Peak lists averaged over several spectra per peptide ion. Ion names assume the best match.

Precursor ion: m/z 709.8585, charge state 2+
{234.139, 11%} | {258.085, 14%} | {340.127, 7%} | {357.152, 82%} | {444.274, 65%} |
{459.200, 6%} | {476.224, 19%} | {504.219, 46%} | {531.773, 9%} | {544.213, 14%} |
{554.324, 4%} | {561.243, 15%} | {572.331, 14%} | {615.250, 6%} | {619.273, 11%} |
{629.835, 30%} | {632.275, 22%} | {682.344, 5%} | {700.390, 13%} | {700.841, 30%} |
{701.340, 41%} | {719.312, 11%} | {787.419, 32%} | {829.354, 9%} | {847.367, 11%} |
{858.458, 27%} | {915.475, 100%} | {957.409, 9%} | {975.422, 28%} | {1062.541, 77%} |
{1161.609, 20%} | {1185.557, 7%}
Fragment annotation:
  234.139 y2 +SK
  444.274 y4 +PI
  572.331 y5 +Q
  700.390 y6 +Q
  787.419 y7 +S
  858.458 y8 +A
  915.475 y9 +G
  1062.541 y10 +F
  531.773 y10^2+
  1161.609 y11 +V
  629.835 y12^2+ +P
  258.085 b2 +C[Carbamidomethyl]P
  357.152 b3 +V
  504.219 b4 +F
  561.243 b5 +G
  632.275 b6 +A
  719.312 b7 +S
  847.367 b8 +Q
  975.422 b9 +Q
  1185.557 b11 +PI
  554.324 y5-H2O
  829.354 b8-H2O
  957.409 b9-H2O
  476.224 a4
  700.841 parent-H2O^2+
  701.340 parent-NH3^2+
Call: C[Carbamidomethyl]PVFGASQQPISK (high)
Theoretical neutral mass: 1417.7024 Da; Matched intensity: 94%; Bond coverage: 10 of 12; Stretches of unproven order: P10-I11, S12-K13

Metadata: Sampled organism(s): Zea mays. Which fragmentation method? CID.